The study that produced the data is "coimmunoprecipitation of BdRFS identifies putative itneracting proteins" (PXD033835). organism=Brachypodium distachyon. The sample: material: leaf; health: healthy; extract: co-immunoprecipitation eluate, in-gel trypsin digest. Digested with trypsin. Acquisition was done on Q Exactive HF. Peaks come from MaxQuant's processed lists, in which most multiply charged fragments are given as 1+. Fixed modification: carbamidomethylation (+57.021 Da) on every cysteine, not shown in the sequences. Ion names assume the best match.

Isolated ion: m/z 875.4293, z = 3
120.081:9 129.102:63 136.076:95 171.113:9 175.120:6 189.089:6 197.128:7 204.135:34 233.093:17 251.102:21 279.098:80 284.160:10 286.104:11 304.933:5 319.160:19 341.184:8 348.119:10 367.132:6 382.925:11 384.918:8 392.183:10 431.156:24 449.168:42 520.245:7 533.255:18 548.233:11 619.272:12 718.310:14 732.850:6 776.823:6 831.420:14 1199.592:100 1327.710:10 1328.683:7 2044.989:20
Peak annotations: 120.081 = F immonium; 129.102 = y1-H2O; 136.076 = Y immonium; 171.113 = internal-LG; 189.089 = internal-ST; 197.128 = internal-PV; 204.135 = y2; 251.102 = a2; 279.098 = b2; 319.160 = y3; 348.119 = b3-H2O; 449.168 = b4-H2O; 533.255 = y5; 619.272 = b6-H2O; 831.420 = y8; 1199.592 = y12; 2044.989 = y20
Proposed peptide: YDSTLGIFDADVKPVGDNAIS(fo)VDGK [0.40]; else another sequence or form [0.60]
Measured neutral mass: 2623.266 Da